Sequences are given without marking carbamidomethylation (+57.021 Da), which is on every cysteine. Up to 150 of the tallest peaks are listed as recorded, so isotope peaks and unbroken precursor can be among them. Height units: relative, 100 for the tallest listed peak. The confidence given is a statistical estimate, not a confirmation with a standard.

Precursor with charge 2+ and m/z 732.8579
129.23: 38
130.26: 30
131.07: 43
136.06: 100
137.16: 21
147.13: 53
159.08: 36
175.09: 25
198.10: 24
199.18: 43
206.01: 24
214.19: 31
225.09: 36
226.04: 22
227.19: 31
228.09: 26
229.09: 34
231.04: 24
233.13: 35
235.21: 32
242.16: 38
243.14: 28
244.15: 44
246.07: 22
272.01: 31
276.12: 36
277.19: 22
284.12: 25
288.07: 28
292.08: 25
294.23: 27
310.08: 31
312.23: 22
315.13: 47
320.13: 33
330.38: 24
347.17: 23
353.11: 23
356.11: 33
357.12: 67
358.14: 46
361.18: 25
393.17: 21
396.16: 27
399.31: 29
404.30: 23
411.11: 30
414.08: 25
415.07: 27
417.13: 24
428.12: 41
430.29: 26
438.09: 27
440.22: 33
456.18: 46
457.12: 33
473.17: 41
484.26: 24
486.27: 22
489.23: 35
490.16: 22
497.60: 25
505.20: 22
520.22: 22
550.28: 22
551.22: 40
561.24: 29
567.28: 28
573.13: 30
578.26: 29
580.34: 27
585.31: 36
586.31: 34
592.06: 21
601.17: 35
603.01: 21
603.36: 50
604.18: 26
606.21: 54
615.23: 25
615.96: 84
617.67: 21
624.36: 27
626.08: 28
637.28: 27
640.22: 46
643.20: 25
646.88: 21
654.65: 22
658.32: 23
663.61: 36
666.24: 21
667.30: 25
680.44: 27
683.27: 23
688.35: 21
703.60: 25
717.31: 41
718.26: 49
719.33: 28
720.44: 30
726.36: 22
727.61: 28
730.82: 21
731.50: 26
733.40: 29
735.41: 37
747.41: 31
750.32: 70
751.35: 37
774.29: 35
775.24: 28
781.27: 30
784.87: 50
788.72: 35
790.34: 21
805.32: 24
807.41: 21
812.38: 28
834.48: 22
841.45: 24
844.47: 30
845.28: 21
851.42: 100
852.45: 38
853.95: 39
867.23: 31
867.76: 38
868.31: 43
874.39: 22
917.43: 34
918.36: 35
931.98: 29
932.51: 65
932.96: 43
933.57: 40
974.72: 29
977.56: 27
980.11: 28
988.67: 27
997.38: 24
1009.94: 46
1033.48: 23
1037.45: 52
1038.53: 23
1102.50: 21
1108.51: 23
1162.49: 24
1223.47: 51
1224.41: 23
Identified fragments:
* 851.42 = y7
* 750.32 = y6
* 357.12 = b3
* 147.13 = y1
* 1037.45 = y8
* 1223.47 = y10
* 603.36 = y5
* 428.12 = b4
* 242.16 = b2
* 852.45 = y7 iso1
* 751.35 = y6 iso1
* 159.08 = imm. W
* 225.09 = b2-NH3
* 489.23 = y4
* 214.19 = a2
* 411.11 = b4-NH3
* 604.18 = y5 iso1
* 361.18 = y3
* 1224.41 = y10 iso1
* 1108.51 = y9
* 1038.53 = y8 iso1
* 246.07 = y2
Proposed peptide: IQDAWTFNQDVK [0.99]
Matched intensity: 19%
Backbone bonds with an ion: 10 of 11
Protein match: Phytanoyl-CoA dioxygenase (Tery_3969, Q10XN0)
Position in protein: 83-94
Organism: Trichodesmium erythraeum
Residues whose order the peaks leave open: I1-Q2

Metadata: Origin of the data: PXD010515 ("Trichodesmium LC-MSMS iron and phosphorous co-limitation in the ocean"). Origin (species): Trichodesmium erythraeum IMS101. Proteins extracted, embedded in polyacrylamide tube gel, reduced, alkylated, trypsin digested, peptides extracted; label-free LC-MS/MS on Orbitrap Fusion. The proteins were cleaved with trypsin. Tandem mass spectra were obtained on Orbitrap Fusion. Fragment masses are of low resolution, good to about 0.5 m/z.